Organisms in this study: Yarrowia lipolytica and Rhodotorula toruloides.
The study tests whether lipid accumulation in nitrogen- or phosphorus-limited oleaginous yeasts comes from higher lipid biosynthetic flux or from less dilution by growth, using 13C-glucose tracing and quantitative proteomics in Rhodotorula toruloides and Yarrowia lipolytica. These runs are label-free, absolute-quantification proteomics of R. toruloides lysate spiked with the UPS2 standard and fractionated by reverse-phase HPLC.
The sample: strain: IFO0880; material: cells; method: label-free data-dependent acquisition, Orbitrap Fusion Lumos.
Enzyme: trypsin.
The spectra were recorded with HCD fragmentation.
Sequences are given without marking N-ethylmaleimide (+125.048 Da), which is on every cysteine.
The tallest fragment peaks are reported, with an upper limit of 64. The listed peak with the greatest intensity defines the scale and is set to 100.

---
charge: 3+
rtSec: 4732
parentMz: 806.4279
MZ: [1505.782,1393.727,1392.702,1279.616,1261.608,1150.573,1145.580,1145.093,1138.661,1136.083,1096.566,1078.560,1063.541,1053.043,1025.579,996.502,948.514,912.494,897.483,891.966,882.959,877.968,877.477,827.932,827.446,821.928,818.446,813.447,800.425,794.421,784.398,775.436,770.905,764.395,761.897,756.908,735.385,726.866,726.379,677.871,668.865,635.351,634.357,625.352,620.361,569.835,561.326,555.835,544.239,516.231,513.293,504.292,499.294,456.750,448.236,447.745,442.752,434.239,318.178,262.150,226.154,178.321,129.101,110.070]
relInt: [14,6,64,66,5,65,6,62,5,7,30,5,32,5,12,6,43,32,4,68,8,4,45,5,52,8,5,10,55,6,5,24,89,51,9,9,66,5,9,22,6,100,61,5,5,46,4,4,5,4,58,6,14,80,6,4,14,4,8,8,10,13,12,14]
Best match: KPSLTTFHILESDALEPYLSR [confident]
Chemical formula: C110H173N27O34
Precursor error: -0.8 ppm
Cleavages seen: 15 of 20
Organism: Rhodotorula toruloides
Precursor neutral mass: 2416.262 Da
Order taken from the database: T5-F7, P17-L19, S20-R21
Labelled peaks: 635.35 y_5, 770.91 b_14++, 456.75 b_8++, 891.97 b_16++, 1279.62 y_11, 735.39 b_13++, 1150.57 y_10, 1392.70 y_12, 1145.09 y_20++, 634.36 b_11++, 513.29 b_9++, 800.43 prec-H2O+++, 827.45 b_15++, 764.40 y_6, 569.84 b_10++, 877.48 y_7, 948.51 y_8, 1063.54 y_9, 912.49 b_8, 1096.57 y_19++, 775.44 b_7, 677.87 b_12++, 110.07 imm(H), 1505.78 y_13, 1025.58 b_9, 226.15 b_2, 726.38 b_13-H2O++, 761.90 b_14-H2O++, 821.93 y_14++, 882.96 b_16-H2O++, 262.15 y_2, 318.18 y_5++, 1136.08 y_20-H2O++, 448.24 b_8-NH3++, 668.87 b_12-H2O++, 996.50 y_17++, 504.29 b_9-H2O++, 625.35 b_11-H2O++, 1078.56 b_19++, 1261.61 y_11-H2O, 1138.66 b_10, 1053.04 y_18++, 726.87 b_13-NH3++, 818.45 b_15-H2O++, 447.75 b_8-H2O++, 561.33 b_10-NH3++